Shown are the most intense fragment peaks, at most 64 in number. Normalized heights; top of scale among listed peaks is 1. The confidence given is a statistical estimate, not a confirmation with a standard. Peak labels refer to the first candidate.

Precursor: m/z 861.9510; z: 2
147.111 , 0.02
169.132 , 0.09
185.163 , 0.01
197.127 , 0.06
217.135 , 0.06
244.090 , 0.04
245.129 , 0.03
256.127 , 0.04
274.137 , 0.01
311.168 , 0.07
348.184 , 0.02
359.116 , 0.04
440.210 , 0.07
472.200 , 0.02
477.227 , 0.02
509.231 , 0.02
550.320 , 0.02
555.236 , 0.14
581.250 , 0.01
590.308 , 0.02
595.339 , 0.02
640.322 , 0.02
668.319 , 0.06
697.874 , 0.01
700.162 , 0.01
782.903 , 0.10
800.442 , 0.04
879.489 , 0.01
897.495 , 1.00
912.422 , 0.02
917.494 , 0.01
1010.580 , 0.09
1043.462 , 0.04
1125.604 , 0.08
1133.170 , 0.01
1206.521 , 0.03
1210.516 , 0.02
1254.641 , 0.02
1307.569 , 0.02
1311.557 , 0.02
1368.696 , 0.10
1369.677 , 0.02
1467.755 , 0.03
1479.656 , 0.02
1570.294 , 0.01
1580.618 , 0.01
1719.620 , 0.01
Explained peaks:
147.111	y1
169.132	PV-CO internal
197.127	PV internal
244.090	NE internal
256.127	b3
311.168	PVN internal
348.184	y4
359.116	NED internal
440.210	PVNE internal
472.200	NEDI internal
477.227	y5
550.320	PPLLE internal
555.236	PVNED internal
581.250	b6-NH3
590.308	y6
668.319	PVNEDI internal
782.903	y15^2+
800.442	y8
879.489	y9-H2O
897.495	y9
1010.580	y10
1125.604	y11
1254.641	y12
1368.696	y13
1467.755	y14
Possible identities:
  SAPVNEDIPPLLESGGK [99%]
Theoretical neutral mass: 1721.8836 Da | Precursor error: +2.2 ppm | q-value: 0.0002 | Observed mass: 1721.887 Da | Order taken from the database: S1-A2, P10-L11, S14-G16

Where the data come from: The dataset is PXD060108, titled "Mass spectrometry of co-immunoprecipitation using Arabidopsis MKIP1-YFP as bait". The sample was obtained from Arabidopsis thaliana. Conditions of this sample: strain: Col-0; extract: anti-YFP co-immunoprecipitate. For digestion, trypsin was used. The instrument was Q Exactive. Note that fragments of known charge are reported as if singly charged.